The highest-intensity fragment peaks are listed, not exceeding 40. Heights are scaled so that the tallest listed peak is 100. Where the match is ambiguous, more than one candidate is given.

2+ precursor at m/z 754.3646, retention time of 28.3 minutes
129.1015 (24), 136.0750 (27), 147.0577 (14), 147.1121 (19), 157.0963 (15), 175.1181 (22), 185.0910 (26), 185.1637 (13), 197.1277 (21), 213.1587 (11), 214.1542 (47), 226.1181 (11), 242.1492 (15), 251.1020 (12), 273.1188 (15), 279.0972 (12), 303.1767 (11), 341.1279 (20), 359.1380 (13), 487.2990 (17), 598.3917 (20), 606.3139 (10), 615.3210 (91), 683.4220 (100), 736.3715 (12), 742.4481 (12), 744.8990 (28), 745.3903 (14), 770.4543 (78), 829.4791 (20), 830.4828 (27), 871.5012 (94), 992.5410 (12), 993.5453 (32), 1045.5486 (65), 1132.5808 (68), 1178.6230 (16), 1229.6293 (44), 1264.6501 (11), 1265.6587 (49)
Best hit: YDPSC[Propionamide]TSPVALQR
Probability: 90%
Modifications: propionamide on C5; Elemental formula: C64H102N18O22S; Calculated mass: 1506.7137 Da; Precursor error: +0.6 ppm; From protein: Copper-transporting ATPase 2 (ATP7B, P35670); Protein positions: 301-313; Protein's organism: Homo sapiens
Annotation: 136.0750 Y immonium | 157.0963 PS-CO internal | 175.1181 y1 | 185.0910 PS internal | 197.1277 PV internal | 214.1542 LQ-CO internal | 242.1492 LQ internal | 251.1020 a2 | 279.0972 b2 | 303.1767 y2 | 341.1279 PSC[Propionamide]-H2O internal | 359.1380 PSC[Propionamide] internal | 487.2990 y4 | 606.3139 y11-H2O 2+ | 615.3210 y11 2+ | 683.4220 y6 | 770.4543 y7 | 871.5012 y8 | 1045.5486 y9 | 1132.5808 y10 | 1229.6293 y11

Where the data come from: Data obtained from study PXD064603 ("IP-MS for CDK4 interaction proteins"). The sample comes from Homo sapiens. The sample: strain: HEK-293T; material: cells; genotype: Flag-CDK4 overexpression; treatment: anti-Flag immunoprecipitation; time: 48 h after transfection; extract: Flag M2-agarose pull-down, SDS-PAGE. The sample was digested using trypsin. For these measurements the instrument was Orbitrap Fusion Lumos and fragmentation was done by HCD.